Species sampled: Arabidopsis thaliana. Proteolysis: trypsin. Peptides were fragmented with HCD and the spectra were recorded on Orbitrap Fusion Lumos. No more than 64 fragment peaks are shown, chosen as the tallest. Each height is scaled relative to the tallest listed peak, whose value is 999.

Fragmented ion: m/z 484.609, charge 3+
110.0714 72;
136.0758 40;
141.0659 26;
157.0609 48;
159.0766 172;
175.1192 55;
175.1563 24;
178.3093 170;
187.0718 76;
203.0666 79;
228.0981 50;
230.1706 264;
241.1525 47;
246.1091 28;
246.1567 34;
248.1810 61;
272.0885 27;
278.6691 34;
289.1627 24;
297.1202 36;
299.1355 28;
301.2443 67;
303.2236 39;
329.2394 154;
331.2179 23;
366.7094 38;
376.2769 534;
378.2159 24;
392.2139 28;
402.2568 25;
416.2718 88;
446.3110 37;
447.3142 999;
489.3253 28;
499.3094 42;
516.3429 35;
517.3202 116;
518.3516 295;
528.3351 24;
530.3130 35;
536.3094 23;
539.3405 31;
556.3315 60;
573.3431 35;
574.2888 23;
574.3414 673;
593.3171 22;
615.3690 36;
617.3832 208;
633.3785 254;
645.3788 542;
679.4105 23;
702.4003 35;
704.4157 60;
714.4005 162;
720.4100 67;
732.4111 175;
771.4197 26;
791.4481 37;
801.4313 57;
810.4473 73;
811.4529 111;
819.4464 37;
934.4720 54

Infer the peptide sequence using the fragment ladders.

The precursor, m/z 484.609 with charge state 3+, has neutral mass 1450.805 Da.

y ladder, starting at 19.018 for water plus a proton, read from the C-terminus:
y1 376.2769: +357.2591 = K(+229.16)
y2 447.3142: +71.0373 = A
y3 518.3516: +71.0374 = A
y4 633.3785: +115.0269 = maybe D
y5 720.4100: +87.0315 = S
From the end of the y ladder to the whole peptide (MH+): 731.40 = a gap of unknown composition

The b ladder begins at 1.007 (a proton) and is read from the N-terminus:
b1 329.2394: +328.2321 = V with the terminal +229.16
b2 416.2718: +87.0324 = S
b3 517.3202: +101.0484 = T
b4 574.3414: +57.0212 = G
b5 645.3788: +71.0374 = A
b6 732.4111: +87.0323 = S
b7 819.4464: +87.0353 = S
b8 934.4720: +115.0256 = maybe D
Taking water and the last b ion from MH+ leaves 499.33 = a gap of unknown composition

Partial sequence: (tmt)-VSTGASS<gap 115.0256>AAK(tmt).

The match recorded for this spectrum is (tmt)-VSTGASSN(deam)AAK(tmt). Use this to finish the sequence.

Gap 115.0256 -> N(deam) (115.027)
The peptide's calculated mass is 1450.803 Da.

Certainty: 0.99
Peak annotations: int(TG-H2O) = 141.0659, int(TG) = 159.0766, int(N(deam)A) = 187.0718, int(SN(deam)) = 203.0666, int(STG-H2O) = 228.0981, cleaved tag = 230.1706, int(STG) = 246.1091, a1 = 301.2443, b1 = 329.2394, y1 = 376.2769, b2 = 416.2718, y2 = 447.3142, a3 = 489.3253, b3-H2O = 499.3094, b3 = 517.3202, y3 = 518.3516, b4-H2O = 556.3315, b4 = 574.3414, y4-H2O = 615.3690, a5 = 617.3832, y4 = 633.3785, b5 = 645.3788, y5-H2O = 702.4003, a6 = 704.4157, b6-H2O = 714.4005, y5 = 720.4100, b6 = 732.4111, a7 = 791.4481, b7-H2O = 801.4313, b7 = 819.4464, b8 = 934.4720